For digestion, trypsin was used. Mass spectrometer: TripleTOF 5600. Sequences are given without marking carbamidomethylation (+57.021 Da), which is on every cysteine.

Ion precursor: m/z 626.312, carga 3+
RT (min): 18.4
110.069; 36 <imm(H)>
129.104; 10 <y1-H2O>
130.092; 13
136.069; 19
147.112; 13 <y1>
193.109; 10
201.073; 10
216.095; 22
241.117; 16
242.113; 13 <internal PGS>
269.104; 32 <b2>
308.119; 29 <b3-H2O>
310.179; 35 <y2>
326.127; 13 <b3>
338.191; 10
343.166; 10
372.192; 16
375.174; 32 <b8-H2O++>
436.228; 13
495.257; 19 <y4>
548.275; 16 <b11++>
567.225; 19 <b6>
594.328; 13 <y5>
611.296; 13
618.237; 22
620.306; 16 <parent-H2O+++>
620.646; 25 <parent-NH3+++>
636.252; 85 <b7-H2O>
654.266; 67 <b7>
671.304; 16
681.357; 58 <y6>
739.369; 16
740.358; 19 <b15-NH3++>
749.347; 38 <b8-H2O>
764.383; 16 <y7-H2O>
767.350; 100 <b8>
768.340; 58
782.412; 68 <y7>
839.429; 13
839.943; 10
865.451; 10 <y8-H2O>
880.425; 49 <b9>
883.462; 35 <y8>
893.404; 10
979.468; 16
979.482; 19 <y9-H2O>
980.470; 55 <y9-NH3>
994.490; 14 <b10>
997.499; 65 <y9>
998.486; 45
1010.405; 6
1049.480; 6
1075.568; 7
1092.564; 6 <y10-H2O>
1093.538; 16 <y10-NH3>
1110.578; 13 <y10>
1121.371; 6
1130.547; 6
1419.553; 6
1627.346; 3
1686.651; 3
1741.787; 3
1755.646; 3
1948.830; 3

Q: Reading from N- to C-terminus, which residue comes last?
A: Lysine, K.

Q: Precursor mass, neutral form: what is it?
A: M = (m/z − 1.00728) × 3 = 1875.914 Da.

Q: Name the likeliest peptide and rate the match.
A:
* HMGPGSSIINTTSVNAYK [near certain]